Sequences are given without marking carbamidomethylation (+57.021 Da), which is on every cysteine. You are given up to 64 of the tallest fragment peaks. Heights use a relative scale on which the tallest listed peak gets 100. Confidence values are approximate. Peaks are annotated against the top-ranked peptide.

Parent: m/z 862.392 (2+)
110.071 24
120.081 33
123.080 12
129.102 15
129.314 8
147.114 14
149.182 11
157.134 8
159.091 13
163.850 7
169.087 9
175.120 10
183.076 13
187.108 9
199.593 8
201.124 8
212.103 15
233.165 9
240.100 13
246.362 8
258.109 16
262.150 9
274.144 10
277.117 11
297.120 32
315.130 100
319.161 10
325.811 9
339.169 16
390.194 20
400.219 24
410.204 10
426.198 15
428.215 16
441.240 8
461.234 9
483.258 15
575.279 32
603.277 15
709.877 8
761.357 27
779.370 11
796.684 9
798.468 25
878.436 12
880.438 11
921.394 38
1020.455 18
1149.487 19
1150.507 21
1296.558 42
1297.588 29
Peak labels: 315.13: b4+ | 1296.56: y11+ | 921.39: y8+ | 120.08: immonium F | 297.12: b4-H2O+ | 575.28: b6+ | 761.36: y7+ | 400.22: a5+ | 390.19: y4+ | 1149.49: b10+ | 1020.46: y9+ | 258.11: b3+ | 428.22: b5+ | 129.10: y1-H2O+ | 147.11: y1+ | 183.08: b2-H2O+ | 240.10: b3-H2O+ | 159.09: immonium W | 277.12: internal FE | 410.20: b5-H2O+ | 319.16: y3+ | 461.23: y5+
Peptide: (ac)-GTGGIFEVCWNAAGDK 0.85
Formula: C75H110N20O25S | Share of listed intensity explained: 59% | Bonds covered: 12 of 15 | Organism: Mus musculus

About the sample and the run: The sample under study is from Mus musculus. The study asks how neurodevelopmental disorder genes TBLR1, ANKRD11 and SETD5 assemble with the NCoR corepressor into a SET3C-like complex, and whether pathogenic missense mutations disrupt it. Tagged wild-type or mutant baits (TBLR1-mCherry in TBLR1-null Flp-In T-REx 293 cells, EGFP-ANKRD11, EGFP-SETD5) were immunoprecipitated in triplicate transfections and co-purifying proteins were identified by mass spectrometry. Experimental condition: strain: Flp-In T-REx 293; material: cells; genotype: TBLR1 knockout; treatment: bait: wild-type TBLR1-mCherry. The protease here was trypsin. Fragmentation method: HCD.